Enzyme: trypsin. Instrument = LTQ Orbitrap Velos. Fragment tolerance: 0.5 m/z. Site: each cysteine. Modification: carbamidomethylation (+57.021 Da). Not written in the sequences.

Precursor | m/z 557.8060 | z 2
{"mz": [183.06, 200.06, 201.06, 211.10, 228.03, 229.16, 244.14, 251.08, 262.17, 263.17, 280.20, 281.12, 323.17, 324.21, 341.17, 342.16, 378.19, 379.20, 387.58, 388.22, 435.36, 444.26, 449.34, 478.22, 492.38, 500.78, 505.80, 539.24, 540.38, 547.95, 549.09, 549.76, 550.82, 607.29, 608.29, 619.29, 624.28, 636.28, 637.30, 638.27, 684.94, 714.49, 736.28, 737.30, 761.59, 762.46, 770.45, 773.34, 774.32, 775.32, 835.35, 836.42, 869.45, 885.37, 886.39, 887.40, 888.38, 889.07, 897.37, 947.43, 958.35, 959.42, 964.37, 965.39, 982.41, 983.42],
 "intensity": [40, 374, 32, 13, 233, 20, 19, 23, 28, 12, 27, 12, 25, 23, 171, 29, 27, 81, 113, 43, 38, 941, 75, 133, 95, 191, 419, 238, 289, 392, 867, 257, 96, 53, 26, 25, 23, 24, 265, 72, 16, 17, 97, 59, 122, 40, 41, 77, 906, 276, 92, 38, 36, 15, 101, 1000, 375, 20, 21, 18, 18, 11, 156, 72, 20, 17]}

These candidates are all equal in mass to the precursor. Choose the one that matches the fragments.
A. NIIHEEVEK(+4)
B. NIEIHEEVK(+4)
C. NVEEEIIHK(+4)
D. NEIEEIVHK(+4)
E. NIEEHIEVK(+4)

NIIHEEVEK(+4), labeled A. Matching the b and y ions to the spectrum gives 15 for A, 9 for B, 3 for C, 5 for D and 8 for E.

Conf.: 99%
Assigned peaks: a2 (200.06), b2 (228.03), y2-H2O (262.17), y2 (280.20), b3-H2O (323.17), b3 (341.17), y3 (379.20), y6 2+ (387.58), y7 2+ (444.26), b4 (478.22), y8 2+ (500.78), prec-H2O 2+ (549.09), prec-NH3 2+ (549.76), b5 (607.29), b5 13C (608.29), y5-H2O (619.29), y5 (637.30), y5 13C (638.27), b6 (736.28), b6 13C (737.30), y6 (774.32), y6 13C (775.32), b7 (835.35), b7 13C (836.42), y7-H2O (869.45), y7 (887.40), y7 13C (888.38), b8-NH3 (947.43), b8 (964.37), b8 13C (965.39)